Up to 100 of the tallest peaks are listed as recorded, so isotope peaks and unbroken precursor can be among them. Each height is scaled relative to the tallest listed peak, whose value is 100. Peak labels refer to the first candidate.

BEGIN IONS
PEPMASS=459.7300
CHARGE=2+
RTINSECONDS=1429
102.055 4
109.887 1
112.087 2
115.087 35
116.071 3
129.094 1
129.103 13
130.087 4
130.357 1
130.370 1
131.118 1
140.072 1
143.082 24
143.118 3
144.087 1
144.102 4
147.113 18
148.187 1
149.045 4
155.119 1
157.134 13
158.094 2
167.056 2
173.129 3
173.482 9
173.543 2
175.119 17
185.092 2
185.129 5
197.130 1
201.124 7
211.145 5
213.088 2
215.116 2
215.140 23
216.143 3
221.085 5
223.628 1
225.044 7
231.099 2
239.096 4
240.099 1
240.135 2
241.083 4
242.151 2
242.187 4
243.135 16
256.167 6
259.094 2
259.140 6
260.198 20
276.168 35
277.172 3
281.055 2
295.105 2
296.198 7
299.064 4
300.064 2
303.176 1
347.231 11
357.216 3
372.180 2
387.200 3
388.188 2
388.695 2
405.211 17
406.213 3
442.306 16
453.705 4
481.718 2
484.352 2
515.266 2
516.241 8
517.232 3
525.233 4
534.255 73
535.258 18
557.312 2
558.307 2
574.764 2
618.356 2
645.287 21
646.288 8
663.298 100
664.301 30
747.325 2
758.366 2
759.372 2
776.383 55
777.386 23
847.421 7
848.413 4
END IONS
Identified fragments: [(175.119, "y1 +R"), (276.168, "y2 +T"), (405.211, "y3 +E"), (534.255, "y4 +E"), (663.298, "y5 +E"), (776.383, "y6 +L"), (388.695, "y6++"), (847.421, "y7 +A"), (143.082, "b2 +AA"), (256.167, "b3 +L"), (158.094, "y1-NH3"), (259.140, "y2-NH3"), (387.200, "y3-H2O"), (388.188, "y3-NH3"), (516.241, "y4-H2O"), (517.232, "y4-NH3"), (645.287, "y5-H2O"), (758.366, "y6-H2O"), (115.087, "a2"), (157.134, "internal AL-CO"), (185.129, "internal AL"), (213.088, "internal ET-H2O"), (215.140, "internal LE-CO"), (231.099, "internal ET"), (241.083, "internal EE-H2O"), (243.135, "internal LE"), (259.094, "internal EE"), (372.180, "internal LEE"), (102.055, "imm E"), (112.087, "imm R-NH3"), (216.143, "internal LE-CO 13C"), (277.172, "y2 13C"), (406.213, "y3 13C"), (535.258, "y4 13C"), (646.288, "y5-H2O 13C"), (664.301, "y5 13C"), (759.372, "y6-H2O 13C"), (777.386, "y6 13C")]
Sequence: AALEEETR - secure, 99%
Modified residues: none
Formula: C37H63N11O16
Theoretical neutral mass: 917.4454 Da
Share of listed intensity explained: 73%
Cleavages seen: 7 of 7
Source protein: MYH6_7 (MEDL_36678, A0A8S3SV11)
Organism: Mytilus edulis
Neutral mass: 917.445 Da

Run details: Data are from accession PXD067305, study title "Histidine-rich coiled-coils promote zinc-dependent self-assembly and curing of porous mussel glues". Derived from Mytilus edulis. Proteins were cut into peptides with trypsin. Acquired on Orbitrap Fusion.